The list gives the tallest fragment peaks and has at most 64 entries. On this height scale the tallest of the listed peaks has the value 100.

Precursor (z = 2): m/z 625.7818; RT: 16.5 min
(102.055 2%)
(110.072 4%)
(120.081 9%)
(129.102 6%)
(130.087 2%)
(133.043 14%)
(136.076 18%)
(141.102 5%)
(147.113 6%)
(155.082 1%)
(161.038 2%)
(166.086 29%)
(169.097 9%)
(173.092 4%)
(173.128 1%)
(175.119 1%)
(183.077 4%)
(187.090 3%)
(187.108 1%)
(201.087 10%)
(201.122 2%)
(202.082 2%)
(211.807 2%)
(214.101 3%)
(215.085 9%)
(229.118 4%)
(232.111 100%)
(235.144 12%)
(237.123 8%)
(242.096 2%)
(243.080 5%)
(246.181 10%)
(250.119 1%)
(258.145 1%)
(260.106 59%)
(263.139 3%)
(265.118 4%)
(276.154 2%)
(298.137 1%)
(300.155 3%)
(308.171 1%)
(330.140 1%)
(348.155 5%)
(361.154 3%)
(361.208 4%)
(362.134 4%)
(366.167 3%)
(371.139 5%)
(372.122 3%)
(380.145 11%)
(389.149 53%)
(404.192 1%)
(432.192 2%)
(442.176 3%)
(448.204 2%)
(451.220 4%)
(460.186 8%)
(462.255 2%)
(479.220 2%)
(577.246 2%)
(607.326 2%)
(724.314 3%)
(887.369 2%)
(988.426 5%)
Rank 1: YVTYFEGDEK (very likely, 90%)
Modifications: none; Matched intensity: 15%; Backbone bonds with an ion: 7 of 9; Taxon: Saccharomyces cerevisiae; Neutral mass: 1249.549 Da; Peptide ends: one end was not made by the enzyme
What each peak is:
| m/z | ion |
|---|---|
| 147.113 | y1 |
| 276.154 | y2 |
| 448.204 | y4 |
| 577.246 | y5 |
| 724.314 | y6 |
| 887.369 | y7 |
| 988.426 | y8 |
| 263.139 | b2 |
| 129.102 | y1-18 |
| 130.087 | y1-17 |
| 258.145 | y2-18 |
| 235.144 | a2 |
| 102.055 | E immonium |
| 120.081 | F immonium |
| 136.076 | Y immonium |

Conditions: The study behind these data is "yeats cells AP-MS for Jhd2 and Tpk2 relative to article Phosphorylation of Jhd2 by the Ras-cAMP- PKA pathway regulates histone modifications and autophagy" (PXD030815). Sample species: Saccharomyces cerevisiae. Conditions of this sample: material: affinity-purified protein complexes from cell lysate; medium: YPD rich medium; time: grown to OD600 1.0; extract: anti-FLAG or IgG bead affinity purification, on-bead trypsin digest. Digestion was done with trypsin. Spectra were recorded on Q Exactive HF using HCD fragmentation.